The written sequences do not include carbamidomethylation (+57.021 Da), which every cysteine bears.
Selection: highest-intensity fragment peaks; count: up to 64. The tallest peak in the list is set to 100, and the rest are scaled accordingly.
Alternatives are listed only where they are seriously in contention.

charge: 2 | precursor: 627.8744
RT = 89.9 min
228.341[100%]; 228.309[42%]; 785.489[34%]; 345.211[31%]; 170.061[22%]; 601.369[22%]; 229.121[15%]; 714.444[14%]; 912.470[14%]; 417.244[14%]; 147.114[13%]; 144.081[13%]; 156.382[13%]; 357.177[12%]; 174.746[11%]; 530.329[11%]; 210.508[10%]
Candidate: GALDLAIALAQAK
How sure: high, 99%
Other candidates: none close
Modified residues: none | Calculated monoisotopic mass: 1253.7343 Da | Cleavages seen: 7 of 12 | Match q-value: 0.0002 | Protein match: Probable phosphomannomutase (NCTC10529_00905, A0AAX2J579) | Residues: 280-292 | Protein's organism: Kingella kingae | Residues whose order the peaks leave open: G1-D4, A10-A12
Assignments:
- y1 +K, 147.114
- y4 +AQA, 417.244
- y5 +L, 530.329
- y6 +A, 601.369
- y7 +I, 714.444
- y8 +A, 785.489
- b4, 357.177

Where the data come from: The sample was prepared from Kingella kingae PYKK081. Experimental condition: strain: KK03; genotype: wild type; material: purified type IV pili; medium: chocolate agar. The digest was prepared with trypsin. Acquired on Orbitrap Exploris 480.